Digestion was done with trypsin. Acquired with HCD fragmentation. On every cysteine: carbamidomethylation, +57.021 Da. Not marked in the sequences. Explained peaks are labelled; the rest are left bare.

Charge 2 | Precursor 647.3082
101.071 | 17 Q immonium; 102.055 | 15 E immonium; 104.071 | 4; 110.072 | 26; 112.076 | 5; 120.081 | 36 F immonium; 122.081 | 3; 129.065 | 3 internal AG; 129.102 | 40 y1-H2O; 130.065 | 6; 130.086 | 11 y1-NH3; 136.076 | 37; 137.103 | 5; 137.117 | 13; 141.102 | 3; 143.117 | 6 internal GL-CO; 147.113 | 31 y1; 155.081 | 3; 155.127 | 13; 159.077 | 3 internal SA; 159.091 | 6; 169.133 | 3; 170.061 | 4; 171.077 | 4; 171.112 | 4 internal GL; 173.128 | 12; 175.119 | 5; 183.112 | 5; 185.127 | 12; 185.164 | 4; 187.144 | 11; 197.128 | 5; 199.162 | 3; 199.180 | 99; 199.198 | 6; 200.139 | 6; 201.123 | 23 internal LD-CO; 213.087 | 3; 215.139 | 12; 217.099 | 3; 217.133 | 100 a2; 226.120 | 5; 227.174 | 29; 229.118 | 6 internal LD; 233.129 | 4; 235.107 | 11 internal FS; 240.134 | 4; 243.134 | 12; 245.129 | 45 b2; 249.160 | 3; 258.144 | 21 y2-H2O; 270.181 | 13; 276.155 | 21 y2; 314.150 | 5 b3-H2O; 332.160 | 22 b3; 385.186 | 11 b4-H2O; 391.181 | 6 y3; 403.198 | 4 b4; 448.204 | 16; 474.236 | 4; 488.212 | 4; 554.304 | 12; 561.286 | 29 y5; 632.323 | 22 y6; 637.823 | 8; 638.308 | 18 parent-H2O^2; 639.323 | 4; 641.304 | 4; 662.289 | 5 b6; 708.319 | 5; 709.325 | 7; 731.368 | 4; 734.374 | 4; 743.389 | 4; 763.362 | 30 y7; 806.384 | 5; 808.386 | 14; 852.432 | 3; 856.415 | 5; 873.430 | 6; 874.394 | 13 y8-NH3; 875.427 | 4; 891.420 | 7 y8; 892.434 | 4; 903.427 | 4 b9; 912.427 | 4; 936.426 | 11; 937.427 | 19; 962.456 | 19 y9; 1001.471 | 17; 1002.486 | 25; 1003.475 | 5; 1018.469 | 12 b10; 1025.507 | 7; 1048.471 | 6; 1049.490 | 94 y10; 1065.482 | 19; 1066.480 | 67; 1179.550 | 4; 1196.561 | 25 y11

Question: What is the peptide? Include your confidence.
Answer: PFSAQMAGLDEK, probability 0.99

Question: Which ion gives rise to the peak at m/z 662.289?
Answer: Peak at m/z 662.289, assigned b6: the first 6 residues (PFSAQM), charge 1+.

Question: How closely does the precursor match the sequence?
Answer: Expected m/z 647.3108; deviation -4.0 ppm.

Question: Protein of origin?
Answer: Collagen alpha-2(V) chain (COL5A2, P05997), residues 190 to 201.